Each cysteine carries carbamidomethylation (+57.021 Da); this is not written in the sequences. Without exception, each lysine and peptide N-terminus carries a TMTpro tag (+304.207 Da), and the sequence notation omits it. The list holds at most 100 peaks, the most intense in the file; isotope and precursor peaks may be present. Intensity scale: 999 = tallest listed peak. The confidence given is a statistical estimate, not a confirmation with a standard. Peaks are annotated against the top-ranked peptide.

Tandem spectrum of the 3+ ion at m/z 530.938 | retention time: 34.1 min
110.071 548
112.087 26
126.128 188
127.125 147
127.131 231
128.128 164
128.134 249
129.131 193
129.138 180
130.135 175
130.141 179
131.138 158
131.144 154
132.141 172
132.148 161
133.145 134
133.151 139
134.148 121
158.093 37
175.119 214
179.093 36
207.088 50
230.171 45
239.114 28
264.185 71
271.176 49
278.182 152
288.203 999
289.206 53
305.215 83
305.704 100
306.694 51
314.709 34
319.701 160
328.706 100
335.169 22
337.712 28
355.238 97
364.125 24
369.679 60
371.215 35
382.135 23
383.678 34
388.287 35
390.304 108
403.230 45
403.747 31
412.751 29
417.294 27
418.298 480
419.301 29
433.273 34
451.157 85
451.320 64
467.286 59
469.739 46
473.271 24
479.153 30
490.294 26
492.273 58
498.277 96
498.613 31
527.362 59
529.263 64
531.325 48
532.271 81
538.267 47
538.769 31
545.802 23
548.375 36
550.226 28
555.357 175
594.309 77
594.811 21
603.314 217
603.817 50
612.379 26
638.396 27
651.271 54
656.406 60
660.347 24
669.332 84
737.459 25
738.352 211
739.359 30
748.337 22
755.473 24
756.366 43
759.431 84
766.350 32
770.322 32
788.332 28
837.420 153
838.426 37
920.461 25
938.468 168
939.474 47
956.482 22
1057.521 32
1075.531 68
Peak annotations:
ion	m/z
y1	175.119
y2	288.203
y3	403.230
y5	669.332
y5^2	335.169
b1	418.298
b2	555.357
b2^2	278.182
b3	656.406
b3^2	328.706
b4	755.473
y1-NH3	158.093
y2-NH3	271.176
y6-H3PO4	738.352
y6-H3PO4^2	369.679
y7-H3PO4	837.420
y8-H3PO4	938.468
y8-H3PO4^2	469.739
y9-H3PO4	1075.531
y9-H3PO4^2	538.267
b3-H2O	638.396
b3-H2O^2	319.701
b4-H2O	737.459
b5-H3PO4^2	412.751
b7-H3PO4^2	545.802
b8-H3PO4^2	603.314
a1	390.304
a2	527.362
precursor-H3PO4^3	498.277
internal-HT	239.114
internal-HED-H2O	364.125
internal-HED	382.135
imm(H)	110.071
imm(R-NH3)	112.087
tag ion	305.215
reporter	126.128
reporter	127.125
reporter	127.131
reporter	128.128
reporter	128.134
reporter	129.131
reporter	129.138
reporter	130.135
reporter	130.141
reporter	131.138
reporter	131.144
reporter	132.141
reporter	132.148
reporter	133.145
reporter	133.151
reporter	134.148
y2+i	289.206
b1+i	419.301
precursor-H3PO4^3+i	498.613
y9-H3PO4^2+i	538.769
b8-H3PO4^2+i	603.817
y6-H3PO4+i	739.359
y7-H3PO4+i	838.426
y8-H3PO4+i	939.474
Top candidate: LHTVS(+79.97)HEDIR - very strong
Chemical formula: C59[13C]7H109N18[15N]2O23P | Calculated monoisotopic mass: 1589.7888 Da | Intensity explained: 81% | Backbone bonds with an ion: 8 of 9 | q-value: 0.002 | Precursor neutral mass: 1589.792 Da | Cleavage: one end was not made by the enzyme | Order not shown by the fragments: H6-E7

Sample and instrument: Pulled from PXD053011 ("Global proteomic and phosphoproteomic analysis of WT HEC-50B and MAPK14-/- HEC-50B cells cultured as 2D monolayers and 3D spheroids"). Taxonomy: Homo sapiens. The sample: strain: HEC-50B; material: cells; time: 12 days culture; extract: phosphopeptides (Fe-NTA enrichment); mixed conditions: wild type and MAPK14 knockout, 2D monolayer and 3D spheroid; fraction: 2. Digestion protease: trypsin. Fragmentation was carried out by HCD, with Orbitrap Exploris 480 as the instrument.